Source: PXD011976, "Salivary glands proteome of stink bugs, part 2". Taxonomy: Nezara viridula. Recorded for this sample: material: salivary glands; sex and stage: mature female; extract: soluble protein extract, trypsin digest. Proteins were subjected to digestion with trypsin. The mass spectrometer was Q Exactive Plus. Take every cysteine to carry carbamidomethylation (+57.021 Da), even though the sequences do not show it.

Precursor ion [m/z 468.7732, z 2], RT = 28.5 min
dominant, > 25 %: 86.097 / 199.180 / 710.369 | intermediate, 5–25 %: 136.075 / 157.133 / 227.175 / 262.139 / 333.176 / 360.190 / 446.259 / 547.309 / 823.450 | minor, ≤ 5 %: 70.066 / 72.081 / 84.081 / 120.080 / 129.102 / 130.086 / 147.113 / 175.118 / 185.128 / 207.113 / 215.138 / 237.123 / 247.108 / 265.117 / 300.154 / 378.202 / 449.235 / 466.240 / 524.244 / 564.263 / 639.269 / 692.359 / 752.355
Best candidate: LLYTLADK (near certain)
Modified residues: none
Monoisotopic mass: 935.5328 Da
Error: -1.0 ppm
Matched intensity: 93%
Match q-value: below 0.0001
Source protein: Electron transfer flavoprotein subunit alpha (NEZAVI_LOCUS4184, A0A9P0E9X7)
Taxon: Nezara viridula
Residues the ladder does not order: none
Peak annotations:
mz,ion
86.097,Imm-L/I
199.180,a2
710.369,y6
227.175,b2
547.309,y5
136.075,Imm-Y
823.450,y7
333.176,y3
446.259,y4
262.139,y2
157.133,LA-CO internal
360.190,LYT-H2O internal
147.113,y1
129.102,y1-H2O
265.117,YT internal
692.359,y6-H2O
185.128,LA internal
378.202,LYT internal
84.081,Imm-K-NH3
237.123,YT-CO internal
247.108,YT-H2O internal
215.138,TL internal
300.154,LAD internal
130.086,y1-NH3
449.235,YTLA internal